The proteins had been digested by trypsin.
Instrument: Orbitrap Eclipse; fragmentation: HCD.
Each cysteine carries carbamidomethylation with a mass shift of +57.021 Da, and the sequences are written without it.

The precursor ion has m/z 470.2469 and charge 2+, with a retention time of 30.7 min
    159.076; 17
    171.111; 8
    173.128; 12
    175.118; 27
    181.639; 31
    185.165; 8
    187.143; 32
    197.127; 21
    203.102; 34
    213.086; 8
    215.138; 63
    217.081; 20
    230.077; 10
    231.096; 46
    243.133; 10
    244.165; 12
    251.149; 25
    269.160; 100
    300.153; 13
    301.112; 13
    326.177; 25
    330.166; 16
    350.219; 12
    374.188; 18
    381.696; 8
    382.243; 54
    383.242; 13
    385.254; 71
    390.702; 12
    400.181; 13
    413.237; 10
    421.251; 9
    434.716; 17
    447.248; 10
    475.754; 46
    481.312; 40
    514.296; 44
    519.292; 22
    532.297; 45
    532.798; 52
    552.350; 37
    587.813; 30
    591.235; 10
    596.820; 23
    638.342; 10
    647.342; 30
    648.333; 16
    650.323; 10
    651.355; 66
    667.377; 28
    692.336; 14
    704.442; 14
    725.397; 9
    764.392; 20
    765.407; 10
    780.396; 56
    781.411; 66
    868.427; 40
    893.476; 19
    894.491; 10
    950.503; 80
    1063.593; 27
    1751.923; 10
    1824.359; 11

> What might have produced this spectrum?
GTNDAVIHL
How sure: 99%

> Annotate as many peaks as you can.
269.160 y2 | 382.243 y3 | 481.312 y4 | 552.350 y5 | 667.377 y6 | 781.411 y7 | 159.076 b2 | 251.149 y2-H2O | 764.392 y7-NH3 | 301.112 internal NDA | 350.219 internal VIH | 400.181 internal NDAV | 421.251 internal AVIH

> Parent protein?
Phosphatidylinositol-3-phosphatase SAC1 (SAC1, P32368), residues 23 to 31.

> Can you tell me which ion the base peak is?
Ion y2 is the peak at m/z 269.160: the last 2 residues (HL), charge 1+.

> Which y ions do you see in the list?
y2, y3, y4, y5, y6 and y7.

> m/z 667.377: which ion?
For m/z 667.377, the assignment is y6: the last 6 residues (DAVIHL), charge 1+.